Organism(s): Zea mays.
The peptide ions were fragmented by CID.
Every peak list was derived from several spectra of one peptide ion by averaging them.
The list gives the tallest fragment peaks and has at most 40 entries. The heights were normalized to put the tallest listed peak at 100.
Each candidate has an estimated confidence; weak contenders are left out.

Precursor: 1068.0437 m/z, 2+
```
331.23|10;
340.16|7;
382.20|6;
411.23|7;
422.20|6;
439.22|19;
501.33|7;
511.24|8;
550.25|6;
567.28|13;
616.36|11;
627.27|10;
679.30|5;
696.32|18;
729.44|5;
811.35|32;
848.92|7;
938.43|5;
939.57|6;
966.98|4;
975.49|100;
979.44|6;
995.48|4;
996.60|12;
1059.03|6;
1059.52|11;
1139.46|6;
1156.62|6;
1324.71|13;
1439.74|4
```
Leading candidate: ANPGVQEDPAC(+57.02)GPLLDAVAIK (99%)
Modified residues: carbamidomethylation on C11; Formula: C92H151N25O31S; Share of listed intensity explained: 95%; Cleavages seen: 13 of 20; Order not shown by the fragments: A1-N2, P3-G4, P9-A10, P13-L14, A17-V18, A19-K21
Peak labels: 975.49 = y19²⁺; 811.35 = b8; 439.22 = b5; 696.32 = b7; 1324.71 = y13; 567.28 = b6; 996.60 = y10; 1059.52 = p-NH3²⁺; 616.36 = y6; 331.23 = y3; 511.24 = internal PGVQE; 340.16 = b4; 848.92 = y16²⁺; 411.23 = a5; 501.33 = y5; 382.20 = internal PGVQ; 979.44 = b10; 939.57 = y9; 1139.46 = b11; 1156.62 = y11; 550.25 = b6-NH3; 422.20 = b5-NH3; 1059.03 = p-H2O²⁺; 679.30 = b7-NH3; 729.44 = y7; 1439.74 = y14; 966.98 = y19-NH3²⁺